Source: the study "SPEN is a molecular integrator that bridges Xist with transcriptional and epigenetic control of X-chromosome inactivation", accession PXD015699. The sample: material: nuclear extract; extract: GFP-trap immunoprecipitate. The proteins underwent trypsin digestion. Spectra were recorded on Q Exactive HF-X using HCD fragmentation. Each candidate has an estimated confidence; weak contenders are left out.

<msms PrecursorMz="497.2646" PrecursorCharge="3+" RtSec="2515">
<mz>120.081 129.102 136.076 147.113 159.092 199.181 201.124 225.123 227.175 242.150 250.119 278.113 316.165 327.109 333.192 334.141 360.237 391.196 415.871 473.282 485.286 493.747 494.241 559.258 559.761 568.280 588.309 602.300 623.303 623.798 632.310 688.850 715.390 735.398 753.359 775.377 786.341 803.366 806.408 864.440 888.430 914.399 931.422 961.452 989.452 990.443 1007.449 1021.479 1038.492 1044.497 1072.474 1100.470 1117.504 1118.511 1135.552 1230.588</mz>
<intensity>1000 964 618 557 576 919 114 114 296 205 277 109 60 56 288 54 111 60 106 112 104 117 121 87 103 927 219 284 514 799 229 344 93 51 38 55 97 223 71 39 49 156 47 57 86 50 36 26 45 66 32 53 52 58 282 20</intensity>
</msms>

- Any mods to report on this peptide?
  No, there is none to report.

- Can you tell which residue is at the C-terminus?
  Residue: lysine (K).

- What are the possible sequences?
  ILQPERYEQWK [very strong]

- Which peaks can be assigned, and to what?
  m/z 129.10: y(1)-H2O
m/z 568.28: y(8)^2
m/z 199.18: a(2)
m/z 623.80: y(9)-NH3^2
m/z 136.08: imm(Y)
m/z 159.09: imm(W)
m/z 147.11: y(1)
m/z 623.30: y(9)-H2O^2
m/z 688.85: y(10)^2
m/z 227.18: b(2)
m/z 333.19: y(2)
m/z 1135.55: y(8)
m/z 632.31: y(9)^2
m/z 803.37: internal-PERYEQ
m/z 242.15: internal-LQ
m/z 559.76: y(8)-NH3^2
m/z 316.17: y(2)-NH3
m/z 1038.49: y(7)
m/z 753.36: y(5)
m/z 1021.48: y(7)-NH3

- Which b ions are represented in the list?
  b2.

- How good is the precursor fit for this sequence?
  m/z (calc) = 497.2648; error = -0.4 ppm.